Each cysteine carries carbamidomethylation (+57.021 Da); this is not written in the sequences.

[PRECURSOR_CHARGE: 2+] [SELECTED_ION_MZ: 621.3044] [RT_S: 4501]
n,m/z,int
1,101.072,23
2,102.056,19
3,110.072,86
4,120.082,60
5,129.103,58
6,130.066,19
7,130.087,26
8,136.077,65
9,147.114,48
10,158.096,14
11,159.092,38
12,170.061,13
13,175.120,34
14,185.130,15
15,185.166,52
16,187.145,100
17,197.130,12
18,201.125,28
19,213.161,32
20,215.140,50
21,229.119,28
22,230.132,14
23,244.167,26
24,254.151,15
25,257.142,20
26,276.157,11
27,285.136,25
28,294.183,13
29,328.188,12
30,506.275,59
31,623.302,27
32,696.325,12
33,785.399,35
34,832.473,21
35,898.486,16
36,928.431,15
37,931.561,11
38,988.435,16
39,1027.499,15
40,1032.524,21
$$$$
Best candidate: HFYFSLDQGK
P(correct): 60%
Alternatives: none close
Neutral mass: 1240.594 Da
Peak identities: 110.072 (imm(H)), 136.077 (imm(Y)), 120.082 (imm(F)), 129.103 (y1-H2O), 147.114 (y1), 130.087 (y1-NH3), 285.136 (b2), 101.072 (imm(Q)), 257.142 (a2)

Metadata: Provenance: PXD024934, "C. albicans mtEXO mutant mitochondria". The origin of the sample is Candida albicans. Conditions of this sample: material: isolated mitochondria; extract: FASP trypsin digest. Proteolysis was carried out with trypsin. MS instrument: LTQ Orbitrap Elite | fragmentation: HCD.